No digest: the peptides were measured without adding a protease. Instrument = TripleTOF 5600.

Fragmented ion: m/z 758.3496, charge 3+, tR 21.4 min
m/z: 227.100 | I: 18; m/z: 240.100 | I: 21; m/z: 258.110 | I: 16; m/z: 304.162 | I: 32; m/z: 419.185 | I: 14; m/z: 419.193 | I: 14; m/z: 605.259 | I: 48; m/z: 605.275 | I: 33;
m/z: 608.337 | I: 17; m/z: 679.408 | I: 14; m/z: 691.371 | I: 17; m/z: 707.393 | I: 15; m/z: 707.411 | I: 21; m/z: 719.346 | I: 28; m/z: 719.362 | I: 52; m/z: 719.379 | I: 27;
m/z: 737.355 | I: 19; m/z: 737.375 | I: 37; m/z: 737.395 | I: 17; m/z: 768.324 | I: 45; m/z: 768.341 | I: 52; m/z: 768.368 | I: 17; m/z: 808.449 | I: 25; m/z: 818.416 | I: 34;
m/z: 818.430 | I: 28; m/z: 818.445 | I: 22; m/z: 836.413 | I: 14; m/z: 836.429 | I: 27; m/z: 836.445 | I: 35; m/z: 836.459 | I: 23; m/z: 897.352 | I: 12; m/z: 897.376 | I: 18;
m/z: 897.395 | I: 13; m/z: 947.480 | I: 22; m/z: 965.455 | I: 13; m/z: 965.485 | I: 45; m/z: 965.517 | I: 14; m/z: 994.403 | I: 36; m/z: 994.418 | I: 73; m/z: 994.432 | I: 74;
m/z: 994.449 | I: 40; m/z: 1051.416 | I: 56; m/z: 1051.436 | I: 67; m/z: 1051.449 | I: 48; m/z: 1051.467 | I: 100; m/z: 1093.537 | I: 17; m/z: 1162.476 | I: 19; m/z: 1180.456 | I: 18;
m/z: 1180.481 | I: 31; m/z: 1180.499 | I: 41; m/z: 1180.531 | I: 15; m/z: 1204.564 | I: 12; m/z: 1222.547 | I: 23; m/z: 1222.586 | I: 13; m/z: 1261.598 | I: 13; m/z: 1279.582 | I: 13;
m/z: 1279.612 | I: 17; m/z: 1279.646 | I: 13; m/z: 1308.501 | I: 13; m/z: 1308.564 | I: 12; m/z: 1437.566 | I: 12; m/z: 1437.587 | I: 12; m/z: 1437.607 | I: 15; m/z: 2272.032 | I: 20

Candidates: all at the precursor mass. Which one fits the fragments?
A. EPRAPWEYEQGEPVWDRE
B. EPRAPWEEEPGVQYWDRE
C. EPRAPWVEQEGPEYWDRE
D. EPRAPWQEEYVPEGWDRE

Answer: C
Count the b and y ions that match: 5 for A, 6 for B, 17 for C and 7 for D.

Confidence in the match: 0.99
Fragment matches:
304.162 → y2+
419.185 → y3+
605.275 → y4+
768.324 → y5+
897.376 → y6+
994.432 → y7+
1051.449 → y8+
1180.499 → y9+
1308.564 → y10+
1437.587 → y11+
227.100 → b2+
737.375 → b6+
836.445 → b7+
965.485 → b8+
1093.537 → b9+
1222.586 → b10+
1279.612 → b11+
1162.476 → y9-H2O+
719.362 → b6-H2O+
818.430 → b7-H2O+
947.480 → b8-H2O+
1204.564 → b10-H2O+
1261.598 → b11-H2O+
808.449 → a7+
608.337 → PRAPW internal
707.393 → PRAPWV internal